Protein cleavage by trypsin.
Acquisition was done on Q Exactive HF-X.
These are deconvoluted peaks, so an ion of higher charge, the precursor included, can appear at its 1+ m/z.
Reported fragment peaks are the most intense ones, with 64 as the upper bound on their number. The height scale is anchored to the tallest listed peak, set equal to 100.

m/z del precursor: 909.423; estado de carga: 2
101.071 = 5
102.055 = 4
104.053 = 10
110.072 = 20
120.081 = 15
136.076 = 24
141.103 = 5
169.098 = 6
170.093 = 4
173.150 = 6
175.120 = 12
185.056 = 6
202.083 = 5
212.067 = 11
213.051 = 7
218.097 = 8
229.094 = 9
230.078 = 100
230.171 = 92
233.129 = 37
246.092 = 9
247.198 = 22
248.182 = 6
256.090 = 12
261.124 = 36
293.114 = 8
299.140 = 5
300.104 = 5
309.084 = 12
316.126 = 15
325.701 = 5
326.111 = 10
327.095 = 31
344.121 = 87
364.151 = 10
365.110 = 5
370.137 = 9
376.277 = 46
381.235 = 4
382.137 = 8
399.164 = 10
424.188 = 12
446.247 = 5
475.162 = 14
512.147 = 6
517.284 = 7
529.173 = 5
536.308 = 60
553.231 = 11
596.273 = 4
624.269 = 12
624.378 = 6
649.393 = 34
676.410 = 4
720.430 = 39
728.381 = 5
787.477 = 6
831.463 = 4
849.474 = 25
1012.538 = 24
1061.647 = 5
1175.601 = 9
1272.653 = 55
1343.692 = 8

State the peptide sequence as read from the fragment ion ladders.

For the precursor at m/z 909.423 in charge state 2+, the neutral mass is 1816.831 Da.

y series, C-terminal end first, starting from the mass of water plus a proton (19.018):
y1 376.277: +357.259 = K(+229.16)
y2 536.308: +160.031 = C(+57.02)
y3 649.393: +113.085 = L/I
y4 720.430: +71.037 = A
y5 849.474: +129.044 = E
y6 1012.538: +163.064 = Y
y7 1175.601: +163.063 = Y
y8 1272.653: +97.052 = P
y9 1343.692: +71.039 = A
From the end of the y ladder to the whole peptide (MH+): 474.15 = an unassigned stretch

b fragments, read from the N-terminus, starting with one proton (1.007):
b2 230.078: +229.071 = a gap (could be D + N, in either order)
b3 344.121: +114.043 = N
b4 475.162: +131.041 = M

Sequence with mass gaps: [gap 229.071]NMAPYYEALC[Carbamidomethyl]K[TMT6plex]. L is written for L/I.

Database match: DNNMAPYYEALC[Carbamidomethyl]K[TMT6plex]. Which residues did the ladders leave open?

229.071 Da is DN, whose residues add up to 229.070.
Peptide mass: 1816.833 Da (calculated).

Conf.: 99%
Annotation:
Imm-E: 102.055
Imm-M: 104.053
Imm-Y: 136.076
internal AP-CO: 141.103
internal AP: 169.098
a2: 202.083
b2-H2O: 212.067
b2-NH3: 213.051
internal NM-CO: 218.097
internal NN: 229.094
b2: 230.078
whole tag: 230.171
internal PY-CO: 233.129
internal NM: 246.092
internal PY: 261.124
internal YE: 293.114
a3: 316.126
b3-H2O: 326.111
b3-NH3: 327.095
b3: 344.121
internal YEA: 364.151
y1: 376.277
internal PYY: 424.188
b4: 475.162
b5-NH3: 529.173
y2: 536.308
internal PYYE: 553.231
internal PYYEA: 624.269
y3: 649.393
y4: 720.430
y5-H2O: 831.463
y5: 849.474
y6: 1012.538
y7: 1175.601
y8: 1272.653
y9: 1343.692